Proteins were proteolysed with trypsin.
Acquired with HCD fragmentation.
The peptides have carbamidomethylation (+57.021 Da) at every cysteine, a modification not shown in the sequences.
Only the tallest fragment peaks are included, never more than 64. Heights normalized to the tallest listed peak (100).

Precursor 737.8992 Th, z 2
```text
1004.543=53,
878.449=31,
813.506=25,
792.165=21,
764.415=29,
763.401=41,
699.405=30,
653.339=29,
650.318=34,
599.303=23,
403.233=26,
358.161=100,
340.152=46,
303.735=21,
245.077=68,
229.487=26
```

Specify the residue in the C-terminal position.
Lysine (K)

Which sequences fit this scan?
{"EDLLQLLNEM(ox)LK": "near certain, 99%"}

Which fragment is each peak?
245.077  b2
340.152  b3-18
358.161  b3
599.303  b5
650.318  y5
699.405  y6-64
763.401  y6
1004.543  y8